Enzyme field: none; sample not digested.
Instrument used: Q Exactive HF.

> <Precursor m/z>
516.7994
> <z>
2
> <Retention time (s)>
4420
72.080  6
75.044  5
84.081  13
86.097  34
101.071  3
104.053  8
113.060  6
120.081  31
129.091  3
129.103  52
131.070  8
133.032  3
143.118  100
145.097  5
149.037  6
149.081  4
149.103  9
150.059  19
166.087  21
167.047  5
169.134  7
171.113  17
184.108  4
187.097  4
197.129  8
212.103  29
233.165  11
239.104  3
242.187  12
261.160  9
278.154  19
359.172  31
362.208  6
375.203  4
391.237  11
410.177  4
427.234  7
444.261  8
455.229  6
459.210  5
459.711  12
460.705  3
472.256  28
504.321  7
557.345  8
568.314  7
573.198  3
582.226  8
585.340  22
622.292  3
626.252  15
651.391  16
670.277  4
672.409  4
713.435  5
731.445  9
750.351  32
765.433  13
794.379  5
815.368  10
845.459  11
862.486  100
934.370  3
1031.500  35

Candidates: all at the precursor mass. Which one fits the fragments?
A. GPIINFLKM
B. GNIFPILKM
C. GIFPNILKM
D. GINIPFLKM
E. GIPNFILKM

E, which is GIPNFILKM. A count of matched b and y ions gives 4 for A, 4 for B, 6 for C, 5 for D and 8 for E.

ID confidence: 99%
Labelled peaks:
143.118	a2+
862.486	y7+
86.097	imm. L/I
120.081	imm. F
359.172	PNF internal
212.103	PN internal
472.256	IPNF internal
585.340	PNFIL internal
278.154	y2+
150.059	y1+
171.113	b2+
651.391	y5+
765.433	y6+
84.081	imm. K-NH3
242.187	LK internal
391.237	y3+
233.165	FI-CO internal
845.459	y7-NH3+
261.160	FI internal
104.053	imm. M
504.321	y4+
713.435	PNFILK internal
184.108	PN-CO internal
375.203	NFI internal